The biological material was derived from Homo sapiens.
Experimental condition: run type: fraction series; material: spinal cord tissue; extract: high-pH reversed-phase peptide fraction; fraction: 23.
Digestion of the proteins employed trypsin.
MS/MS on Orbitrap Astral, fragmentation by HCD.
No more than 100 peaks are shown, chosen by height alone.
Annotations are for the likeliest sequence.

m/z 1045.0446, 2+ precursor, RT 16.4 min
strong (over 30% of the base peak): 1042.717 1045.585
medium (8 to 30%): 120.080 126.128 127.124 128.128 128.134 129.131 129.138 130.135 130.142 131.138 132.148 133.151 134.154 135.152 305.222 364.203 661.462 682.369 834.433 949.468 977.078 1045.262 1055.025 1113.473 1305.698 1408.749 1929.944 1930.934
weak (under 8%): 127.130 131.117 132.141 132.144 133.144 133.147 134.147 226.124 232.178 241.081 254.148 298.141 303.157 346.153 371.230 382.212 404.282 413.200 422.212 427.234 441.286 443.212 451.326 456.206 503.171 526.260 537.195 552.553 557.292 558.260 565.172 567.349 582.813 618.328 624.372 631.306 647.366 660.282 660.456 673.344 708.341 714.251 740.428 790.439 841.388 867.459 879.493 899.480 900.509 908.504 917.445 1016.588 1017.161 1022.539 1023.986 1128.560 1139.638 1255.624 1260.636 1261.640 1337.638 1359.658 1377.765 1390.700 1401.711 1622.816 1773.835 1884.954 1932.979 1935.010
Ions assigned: 120.08 -> imm(F), 126.13 -> reporter ion, 127.12 -> reporter ion, 127.13 -> reporter ion, 128.13 -> reporter ion, 128.13 -> reporter ion, 129.13 -> reporter ion, 129.14 -> reporter ion, 130.14 -> reporter ion, 130.14 -> reporter ion, 131.14 -> reporter ion, 132.14 -> reporter ion, 132.14 -> reporter ion, 132.15 -> reporter ion, 133.14 -> reporter ion, 133.15 -> reporter ion, 133.15 -> reporter ion, 134.15 -> reporter ion, 134.15 -> reporter ion, 135.15 -> reporter ion, 346.15 -> y3-NH3+, 567.35 -> b2+, 682.37 -> b3+, 834.43 -> y7+, 949.47 -> y8+, 1260.64 -> y11+, 1261.64 -> y11+ isotope, 1390.70 -> y12-NH3+
Best candidate: [TMTpro]-YVDFPITDVLQMMGR
Certainty: probable
Mods: a TMTpro tag on the N-terminus; Precursor error: +1.8 ppm; Backbone bonds with an ion: 5 of 14; Taxon: Homo sapiens